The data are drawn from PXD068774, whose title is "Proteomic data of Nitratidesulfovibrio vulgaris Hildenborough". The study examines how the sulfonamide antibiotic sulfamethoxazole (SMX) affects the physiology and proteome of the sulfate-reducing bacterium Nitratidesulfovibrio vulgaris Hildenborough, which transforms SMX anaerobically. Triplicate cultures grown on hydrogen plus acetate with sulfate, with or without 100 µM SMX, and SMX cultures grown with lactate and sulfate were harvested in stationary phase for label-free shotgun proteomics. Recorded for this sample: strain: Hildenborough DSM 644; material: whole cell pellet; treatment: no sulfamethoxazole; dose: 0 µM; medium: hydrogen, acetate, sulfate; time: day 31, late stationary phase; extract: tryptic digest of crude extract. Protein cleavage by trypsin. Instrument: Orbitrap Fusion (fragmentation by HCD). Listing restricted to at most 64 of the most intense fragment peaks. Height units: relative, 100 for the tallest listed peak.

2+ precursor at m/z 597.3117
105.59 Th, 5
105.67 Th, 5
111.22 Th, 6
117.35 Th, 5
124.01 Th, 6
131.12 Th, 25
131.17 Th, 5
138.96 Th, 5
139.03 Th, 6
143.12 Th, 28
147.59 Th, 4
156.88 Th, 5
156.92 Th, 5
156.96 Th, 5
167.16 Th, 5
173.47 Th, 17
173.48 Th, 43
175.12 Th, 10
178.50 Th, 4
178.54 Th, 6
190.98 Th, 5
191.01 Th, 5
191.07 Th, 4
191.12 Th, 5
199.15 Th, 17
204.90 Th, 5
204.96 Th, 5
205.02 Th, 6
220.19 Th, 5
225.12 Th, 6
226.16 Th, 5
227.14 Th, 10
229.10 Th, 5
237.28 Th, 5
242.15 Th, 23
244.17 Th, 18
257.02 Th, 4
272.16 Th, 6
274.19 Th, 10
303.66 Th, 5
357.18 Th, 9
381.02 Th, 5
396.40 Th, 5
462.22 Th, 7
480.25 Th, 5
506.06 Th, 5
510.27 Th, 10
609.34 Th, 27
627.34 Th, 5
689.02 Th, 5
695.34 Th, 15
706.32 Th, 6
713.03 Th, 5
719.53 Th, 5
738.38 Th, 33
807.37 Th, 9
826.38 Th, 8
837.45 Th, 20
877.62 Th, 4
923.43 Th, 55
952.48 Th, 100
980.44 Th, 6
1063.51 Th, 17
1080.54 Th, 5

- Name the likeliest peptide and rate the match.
  - LQDVEVFSTR (near certain, 99%)

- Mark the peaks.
  175.12  y1+
225.12  b2-NH3+
242.15  b2+
357.18  b3+
510.27  y4+
609.34  y5+
738.38  y6+
837.45  y7+
952.48  y8+
1063.51  y9-NH3+
1080.54  y9+

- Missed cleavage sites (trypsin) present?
  The peptide contains none.

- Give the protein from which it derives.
  Permease, putative (DVU_1663, Q72BH3), residues 204 to 213.

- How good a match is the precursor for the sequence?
  Referenced to the computed m/z of 597.3117, the error is 0.0 ppm.